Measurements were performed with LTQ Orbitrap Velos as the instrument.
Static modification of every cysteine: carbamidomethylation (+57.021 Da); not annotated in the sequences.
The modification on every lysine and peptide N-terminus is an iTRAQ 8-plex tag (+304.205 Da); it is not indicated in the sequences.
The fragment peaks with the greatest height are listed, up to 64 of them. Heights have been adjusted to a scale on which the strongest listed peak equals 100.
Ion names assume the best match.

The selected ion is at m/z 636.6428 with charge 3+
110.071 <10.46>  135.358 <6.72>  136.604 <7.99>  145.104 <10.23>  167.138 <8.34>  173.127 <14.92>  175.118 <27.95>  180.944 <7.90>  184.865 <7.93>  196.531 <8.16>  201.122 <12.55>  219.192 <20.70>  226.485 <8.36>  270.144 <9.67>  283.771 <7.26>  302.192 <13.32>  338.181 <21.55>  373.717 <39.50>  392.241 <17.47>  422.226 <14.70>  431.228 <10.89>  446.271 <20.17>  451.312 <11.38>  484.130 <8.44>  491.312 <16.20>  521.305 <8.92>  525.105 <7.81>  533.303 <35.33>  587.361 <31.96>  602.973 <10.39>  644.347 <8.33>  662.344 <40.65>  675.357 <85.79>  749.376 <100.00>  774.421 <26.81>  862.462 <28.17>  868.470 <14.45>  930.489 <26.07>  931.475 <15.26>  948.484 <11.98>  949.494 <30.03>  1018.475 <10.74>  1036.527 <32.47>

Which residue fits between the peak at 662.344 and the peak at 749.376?
The residue mass of serine (S) is 87.032, which matches the gap of 87.032.

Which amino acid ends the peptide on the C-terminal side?
R, arginine.

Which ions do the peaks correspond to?
y7 at 749.376, b4-98 at 675.357, y6 at 662.344, y5 at 533.303, y10 at 1036.527, y9 at 949.494, y8 at 862.462, y1 at 175.118, b5-98 at 774.421, y4 at 446.271, b1 at 392.241, b2 at 491.312, y9-18 at 931.475, int(SL-28) at 173.127, int(SL) at 201.122, b7-98 at 948.484

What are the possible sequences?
{"SVS[+79.9663]DVSSLSESSLAR": 0.99}